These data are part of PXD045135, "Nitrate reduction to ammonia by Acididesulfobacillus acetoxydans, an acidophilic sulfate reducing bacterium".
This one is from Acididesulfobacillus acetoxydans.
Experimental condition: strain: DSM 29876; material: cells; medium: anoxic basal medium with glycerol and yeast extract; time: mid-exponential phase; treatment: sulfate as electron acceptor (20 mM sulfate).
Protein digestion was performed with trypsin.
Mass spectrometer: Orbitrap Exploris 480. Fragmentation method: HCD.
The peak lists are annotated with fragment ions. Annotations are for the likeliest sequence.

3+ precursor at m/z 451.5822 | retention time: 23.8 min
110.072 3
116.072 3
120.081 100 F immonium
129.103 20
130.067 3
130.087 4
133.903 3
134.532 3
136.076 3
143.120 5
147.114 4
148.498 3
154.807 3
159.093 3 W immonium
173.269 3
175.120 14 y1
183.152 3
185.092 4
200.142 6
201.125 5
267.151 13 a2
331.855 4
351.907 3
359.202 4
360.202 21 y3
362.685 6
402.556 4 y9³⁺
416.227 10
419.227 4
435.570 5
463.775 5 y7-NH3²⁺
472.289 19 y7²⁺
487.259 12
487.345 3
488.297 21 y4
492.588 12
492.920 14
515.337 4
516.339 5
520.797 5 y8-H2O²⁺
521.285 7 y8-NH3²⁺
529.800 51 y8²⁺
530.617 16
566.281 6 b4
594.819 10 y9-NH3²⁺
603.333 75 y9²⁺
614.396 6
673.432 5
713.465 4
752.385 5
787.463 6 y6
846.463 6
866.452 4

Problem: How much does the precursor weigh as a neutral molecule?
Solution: By the relation M = (m/z − 1.00728) × 3, M is 1351.725 Da.

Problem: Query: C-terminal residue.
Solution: Arginine (R).

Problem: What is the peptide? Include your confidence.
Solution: FFDRWLKGQR (0.99)